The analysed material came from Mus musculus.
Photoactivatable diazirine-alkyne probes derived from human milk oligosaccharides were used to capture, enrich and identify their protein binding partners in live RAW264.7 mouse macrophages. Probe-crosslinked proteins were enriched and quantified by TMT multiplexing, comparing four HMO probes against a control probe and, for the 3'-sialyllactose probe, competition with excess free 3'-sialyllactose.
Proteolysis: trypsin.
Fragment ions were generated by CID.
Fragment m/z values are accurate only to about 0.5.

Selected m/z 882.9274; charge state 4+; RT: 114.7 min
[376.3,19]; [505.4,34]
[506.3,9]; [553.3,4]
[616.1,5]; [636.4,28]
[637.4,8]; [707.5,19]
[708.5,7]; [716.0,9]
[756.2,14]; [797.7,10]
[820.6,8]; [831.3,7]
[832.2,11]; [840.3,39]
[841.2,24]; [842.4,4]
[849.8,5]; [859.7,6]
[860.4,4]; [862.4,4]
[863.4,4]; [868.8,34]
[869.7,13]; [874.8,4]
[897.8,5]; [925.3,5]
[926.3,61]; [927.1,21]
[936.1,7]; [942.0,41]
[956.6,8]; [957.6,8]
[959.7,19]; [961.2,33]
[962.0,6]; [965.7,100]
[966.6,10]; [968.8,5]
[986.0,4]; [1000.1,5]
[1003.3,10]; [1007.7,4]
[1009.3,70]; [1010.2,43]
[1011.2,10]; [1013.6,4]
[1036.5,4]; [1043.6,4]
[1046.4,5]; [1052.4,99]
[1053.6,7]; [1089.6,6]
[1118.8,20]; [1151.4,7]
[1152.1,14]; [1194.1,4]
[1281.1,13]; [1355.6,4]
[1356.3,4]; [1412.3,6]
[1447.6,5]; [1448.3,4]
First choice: [TMT6plex]-NSMHVDMADEAYSIGPAPSQQSYLAMEK[TMT6plex]
P(correct): 0.90
Modifications: a TMT 6/10/11-plex tag on the N-terminus and a TMT 6/10/11-plex tag on K28; Formula: C146[13C]8H240N36[15N]2O50S3; Mass error: +0.8 ppm; Share of listed intensity explained: 44%; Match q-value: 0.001
Ion assignments: y_1 (376.3), y_2 (505.4), y_2 isotope (506.3), b_9++ (616.1), y_3 (636.4), y_3 isotope (637.4), y_4 (707.5), y_4 isotope (708.5), b_11++ (716.0), y_11++ (756.2), b_12++ (797.7), y_5 (820.6), y_13++ (840.3), y_14-H2O++ (859.7), y_14++ (868.8), b_14++ (897.8), y_15++ (925.3), b_15++ (926.3), y_16-H2O++ (959.7), b_16-H2O++ or y_6-H2O (965.7), y_16++ (968.8)